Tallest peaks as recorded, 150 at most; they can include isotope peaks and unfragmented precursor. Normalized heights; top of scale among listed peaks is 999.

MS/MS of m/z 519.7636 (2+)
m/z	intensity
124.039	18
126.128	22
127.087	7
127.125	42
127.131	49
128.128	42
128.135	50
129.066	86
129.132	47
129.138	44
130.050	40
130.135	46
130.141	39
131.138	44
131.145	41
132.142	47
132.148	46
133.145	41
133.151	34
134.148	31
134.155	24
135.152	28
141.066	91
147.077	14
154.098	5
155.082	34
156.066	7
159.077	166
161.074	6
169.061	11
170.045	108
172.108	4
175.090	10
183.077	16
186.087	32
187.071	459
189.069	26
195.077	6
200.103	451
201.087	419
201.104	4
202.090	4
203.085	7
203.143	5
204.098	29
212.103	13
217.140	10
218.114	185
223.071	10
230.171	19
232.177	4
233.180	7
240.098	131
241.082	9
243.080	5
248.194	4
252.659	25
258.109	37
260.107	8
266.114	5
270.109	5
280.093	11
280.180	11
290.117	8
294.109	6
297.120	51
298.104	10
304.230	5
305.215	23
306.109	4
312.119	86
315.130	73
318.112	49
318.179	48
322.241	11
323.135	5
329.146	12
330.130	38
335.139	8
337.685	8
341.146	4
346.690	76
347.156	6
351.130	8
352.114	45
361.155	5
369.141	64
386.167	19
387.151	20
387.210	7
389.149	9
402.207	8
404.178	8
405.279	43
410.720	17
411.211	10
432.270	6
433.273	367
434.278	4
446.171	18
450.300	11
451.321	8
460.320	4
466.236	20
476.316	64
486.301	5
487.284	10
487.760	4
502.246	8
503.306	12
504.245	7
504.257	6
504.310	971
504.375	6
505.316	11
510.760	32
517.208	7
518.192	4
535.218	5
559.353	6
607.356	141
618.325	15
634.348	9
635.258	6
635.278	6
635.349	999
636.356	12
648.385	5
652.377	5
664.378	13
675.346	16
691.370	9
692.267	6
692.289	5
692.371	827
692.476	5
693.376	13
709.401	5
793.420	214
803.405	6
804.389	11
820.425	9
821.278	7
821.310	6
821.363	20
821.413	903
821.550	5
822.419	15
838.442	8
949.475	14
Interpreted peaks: {"218.114": "y2", "347.156": "y3", "404.178": "y4", "535.218": "y5", "433.273": "b1", "504.310": "b2", "635.349": "b3", "692.371": "b4", "821.413": "b5", "949.475": "b6", "200.103": "y2-H2O", "201.087": "y2-NH3", "329.146": "y3-H2O", "330.130": "y3-NH3", "386.167": "y4-H2O", "387.151": "y4-NH3", "517.208": "y5-H2O", "486.301": "b2-H2O", "487.284": "b2-NH3", "618.325": "b3-NH3", "675.346": "b4-NH3", "803.405": "b5-H2O", "804.389": "b5-NH3", "405.279": "a1", "476.316": "a2", "607.356": "a3", "664.378": "a4", "793.420": "a5", "510.760": "prec-H2O(2+)", "159.077": "internal-GE-CO", "161.074": "internal-MG-CO", "169.061": "internal-GE-H2O", "175.090": "internal-AM-CO", "187.071": "internal-GE", "189.069": "internal-MG", "203.085": "internal-AM", "240.098": "internal-EQ-H2O", "258.109": "internal-EQ", "260.107": "internal-AMG", "297.120": "internal-GEQ-H2O", "315.130": "internal-GEQ", "318.112": "internal-MGE", "389.149": "internal-AMGE", "446.171": "internal-MGEQ", "305.215": "whole tag", "126.128": "reporter ion", "127.125": "reporter ion", "127.131": "reporter ion", "128.128": "reporter ion", "128.135": "reporter ion", "129.132": "reporter ion", "129.138": "reporter ion", "130.135": "reporter ion", "130.141": "reporter ion", "131.138": "reporter ion", "131.145": "reporter ion", "132.142": "reporter ion", "132.148": "reporter ion", "133.145": "reporter ion", "133.151": "reporter ion", "134.148": "reporter ion", "134.155": "reporter ion", "135.152": "reporter ion", "201.104": "y2-H2O iso1", "202.090": "y2-NH3 iso1", "434.278": "b1 iso1", "505.316": "b2 iso1", "636.356": "b3 iso1", "693.376": "b4 iso1", "822.419": "b5 iso1"}
Possible identities:
1. (+304.21)-QAMGEQA	0.99
Monoisotopic mass: 1037.5136 Da | Error: -1.0 ppm | Explained intensity: 86% | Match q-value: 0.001 | Protein match: Propionyl-CoA carboxylase alpha chain, mitochondrial (Pcca, Q91ZA3) | Location: 310-316 | Specificity: one end was not made by the enzyme | Stretches of unproven order: none

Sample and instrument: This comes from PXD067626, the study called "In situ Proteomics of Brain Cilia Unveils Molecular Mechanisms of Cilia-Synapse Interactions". Species sampled: Mus musculus. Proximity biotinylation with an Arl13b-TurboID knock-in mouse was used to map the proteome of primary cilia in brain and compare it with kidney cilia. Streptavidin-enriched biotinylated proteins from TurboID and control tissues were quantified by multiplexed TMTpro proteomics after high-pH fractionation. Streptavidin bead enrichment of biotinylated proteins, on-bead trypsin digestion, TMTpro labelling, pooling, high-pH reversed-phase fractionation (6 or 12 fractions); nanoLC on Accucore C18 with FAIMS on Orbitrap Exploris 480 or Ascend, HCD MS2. Sample conditions: extract: streptavidin-enriched biotinylated proteins; fraction: fraction 1. The peptides result from digestion with trypsin. How were the ions fragmented? By HCD.